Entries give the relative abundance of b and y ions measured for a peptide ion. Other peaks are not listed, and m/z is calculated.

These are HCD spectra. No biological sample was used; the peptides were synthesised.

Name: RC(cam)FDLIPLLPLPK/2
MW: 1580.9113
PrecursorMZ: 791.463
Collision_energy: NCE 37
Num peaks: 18
147.113 130 y1
244.166 999 y2
357.250 30 y3
403.205 40 b6 2+
451.731 90 b7 2+
454.302 160 y4
464.207 10 b3
508.273 20 b8 2+
567.386 20 y5
579.234 260 b4
692.318 190 b5
777.523 20 y7
805.403 509 b6
902.455 20 b7
1015.539 340 b8
1128.623 360 b9
1225.676 30 b10
1338.760 130 b11

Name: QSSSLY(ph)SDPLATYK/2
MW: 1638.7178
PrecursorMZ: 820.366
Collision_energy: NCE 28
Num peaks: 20
147.113 110 y1
216.098 250 b2
303.130 60 b3
310.176 250 y2
390.162 30 b4
411.224 360 y3
482.261 260 y4
595.345 40 y5
625.789 240 y10 2+
669.305 90 y11 2+
692.398 999 y6
712.821 40 y12 2+
807.425 140 y7
894.457 500 y8
948.335 40 b8
1137.486 689 y9
1250.570 170 y10
1337.602 160 y11
1424.635 140 y12
1511.667 10 y13

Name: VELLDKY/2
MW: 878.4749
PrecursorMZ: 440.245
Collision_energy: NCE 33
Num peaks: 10
182.081 110 y1
229.118 999 b2
269.647 20 y4 2+
310.176 490 y2
326.189 20 y5 2+
342.202 250 b3
425.203 509 y3
538.287 350 y4
651.371 659 y5
780.414 300 y6